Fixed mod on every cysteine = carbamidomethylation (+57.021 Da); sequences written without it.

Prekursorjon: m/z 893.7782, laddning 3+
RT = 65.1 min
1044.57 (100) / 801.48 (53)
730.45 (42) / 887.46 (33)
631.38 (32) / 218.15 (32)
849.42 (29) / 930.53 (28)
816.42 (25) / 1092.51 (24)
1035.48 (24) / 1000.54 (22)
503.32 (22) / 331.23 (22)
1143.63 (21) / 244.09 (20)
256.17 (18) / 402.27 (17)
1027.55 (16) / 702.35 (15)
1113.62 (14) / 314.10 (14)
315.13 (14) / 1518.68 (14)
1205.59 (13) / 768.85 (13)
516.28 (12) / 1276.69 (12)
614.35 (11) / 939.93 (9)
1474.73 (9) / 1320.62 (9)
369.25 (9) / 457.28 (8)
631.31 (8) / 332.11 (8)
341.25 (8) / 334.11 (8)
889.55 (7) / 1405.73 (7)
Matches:
#1 VGVIM(ox)DAFGEGLDDTVNEAVQTAIAK (99%)
Mods: oxidation on M5; Monoisotopic mass: 2678.3109 Da; Error: +0.7 ppm; Matched intensity: 81%; Bond coverage: 20 of 25; Source protein: Glutamyl-tRNA(Gln) amidotransferase subunit A (gatA, P73558); Protein positions: 257-282; Observed mass: 2678.313 Da; Residues whose order the peaks leave open: V1-V3, G9-E10, D14-T15, A25-K26
Interpreted peaks: 218.15: y2 +AK, 331.23: y3 +I, 402.27: y4 +A, 503.32: y5 +T, 631.38: y6 +Q, 730.45: y7 +V, 801.48: y8 +A, 930.53: y9 +E, 1044.57: y10 +N, 1143.63: y11 +V, 1474.73: y14 +DDT, 256.17: b3 +VGV, 369.25: b4 +I, 516.28: b5 +M(ox), 631.31: b6 +D, 702.35: b7 +A, 849.42: b8 +F, 1035.48: b10 +GE, 1092.51: b11 +G, 1205.59: b12 +L, 1320.62: b13 +D, 614.35: y6-NH3, 1027.55: y10-NH3, 1518.68: b15-H2O, 341.25: a4, 244.09: internal NE, 314.10: internal DDT-H2O, 315.13: internal NEA, 332.11: internal DDT, 334.11: internal M(ox)DA

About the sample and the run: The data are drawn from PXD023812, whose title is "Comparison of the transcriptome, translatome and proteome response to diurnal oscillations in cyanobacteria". The sample originates from Synechocystis sp. PCC 6803 substr. GT-I. Sample conditions: strain: PCC 6803 substrain GT-I; material: cells; medium: BG-11; setting: turbidostat photobioreactor, artificial day-night light regime, 7% CO2. The protein sample was treated with trypsin for digestion. Instrument: Q Exactive HF; fragmentation: HCD.